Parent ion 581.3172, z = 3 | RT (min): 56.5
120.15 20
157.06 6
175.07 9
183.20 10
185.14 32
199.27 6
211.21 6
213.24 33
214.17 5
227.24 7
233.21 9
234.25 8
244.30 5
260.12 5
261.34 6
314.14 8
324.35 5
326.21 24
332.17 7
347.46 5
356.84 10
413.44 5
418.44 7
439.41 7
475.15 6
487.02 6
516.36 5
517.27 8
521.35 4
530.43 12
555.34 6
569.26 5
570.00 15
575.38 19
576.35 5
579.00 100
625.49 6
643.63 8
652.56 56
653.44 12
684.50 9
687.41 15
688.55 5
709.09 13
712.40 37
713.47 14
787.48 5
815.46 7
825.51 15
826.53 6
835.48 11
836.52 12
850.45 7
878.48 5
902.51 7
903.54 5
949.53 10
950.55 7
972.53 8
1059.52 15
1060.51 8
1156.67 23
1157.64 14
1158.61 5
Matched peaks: immonium F 120.15, y1-H2O 157.06, y1 175.07, a2 185.14, b2 213.24, b3 326.21, y5²⁺ 356.84, y6²⁺ 413.44, b4 439.41, y7²⁺ 487.02, y8-H2O²⁺ 521.35, y8²⁺ 530.43, y9-H2O²⁺ 570.00, y4 575.38, y4 iso1 576.35, y9²⁺ 579.00, y10²⁺ 652.56, y11²⁺ 709.09, y5 712.40, y5 iso1 713.47, y6 825.51, y6 iso1 826.53, y7 972.53, y8 1059.52, y8 iso1 1060.51, y9 1156.67, y9 iso1 1157.64
Putative IDs: {"DPILFPSFIHSQK[+57.0215]R": "likely, 70%"}

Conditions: Sample species: Homo sapiens. Peptides were produced with trypsin as the protease. The spectra come from Orbitrap Fusion, and fragmentation was by HCD. The fragment scans are low resolution (about ±0.5 m/z).